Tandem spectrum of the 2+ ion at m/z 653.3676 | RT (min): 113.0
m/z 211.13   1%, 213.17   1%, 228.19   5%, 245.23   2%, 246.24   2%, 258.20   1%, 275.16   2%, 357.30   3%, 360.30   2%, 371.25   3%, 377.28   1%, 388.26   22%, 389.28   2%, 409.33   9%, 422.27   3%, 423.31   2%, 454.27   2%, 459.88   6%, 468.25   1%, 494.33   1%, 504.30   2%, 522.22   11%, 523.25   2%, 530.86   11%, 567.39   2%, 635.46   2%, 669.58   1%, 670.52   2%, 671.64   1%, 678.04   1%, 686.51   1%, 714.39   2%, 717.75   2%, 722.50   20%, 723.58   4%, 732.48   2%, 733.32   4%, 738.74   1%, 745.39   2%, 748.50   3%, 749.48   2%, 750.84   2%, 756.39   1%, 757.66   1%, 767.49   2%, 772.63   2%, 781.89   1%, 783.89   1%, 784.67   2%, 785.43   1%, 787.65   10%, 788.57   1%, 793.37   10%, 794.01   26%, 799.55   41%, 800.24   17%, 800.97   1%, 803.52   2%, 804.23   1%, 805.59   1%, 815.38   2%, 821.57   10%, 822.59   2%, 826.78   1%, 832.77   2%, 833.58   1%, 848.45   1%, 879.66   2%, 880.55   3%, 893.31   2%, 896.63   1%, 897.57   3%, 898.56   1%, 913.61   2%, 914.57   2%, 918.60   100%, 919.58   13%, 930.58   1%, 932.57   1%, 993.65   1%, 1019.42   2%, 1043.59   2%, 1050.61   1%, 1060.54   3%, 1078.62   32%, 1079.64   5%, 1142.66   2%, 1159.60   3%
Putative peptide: LNC[+57.0215]PVSLLYVK
Reliability: very strong, 99%
Chemical formula: C60H100N14O16S
Precursor mass error: +3.4 ppm
Backbone bonds with an ion: 9 of 10
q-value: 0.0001
Source protein: Universal stress protein (Bd3193, Q6MIG5)
Species: Bdellovibrio bacteriovorus
Neutral mass: 1304.721 Da
Order not fixed by the main ion series: L1-N2
Interpreted peaks: 246.24 y2, 409.33 y3, 522.22 y4, 635.46 y5, 722.50 y6, 821.57 y7, 918.60 y8, 459.88 y8 2+, 1078.62 y9, 388.26 b3, 897.57 b8, 1159.60 b10, 530.86 y9-H2O 2+, 371.25 b3-NH3, 879.66 b8-H2O, 880.55 b8-NH3, 1043.59 b9-NH3, 389.28 b3 iso1, 523.25 y4 iso1, 723.58 y6 iso1, 822.59 y7 iso1, 898.56 b8 iso1, 919.58 y8 iso1, 1079.64 y9 iso1

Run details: Sample conditions: organism: Bdellovibrio bacteriovorus; material: cells; extract: sucrose gradient top fraction (soluble cytosolic proteins); method: LTQ Orbitrap Velos, CID, 120 min stepped gradient. The peptides come from proteins digested with trypsin. Fragmentation = CID. The fragment scans are low resolution (about ±0.5 m/z).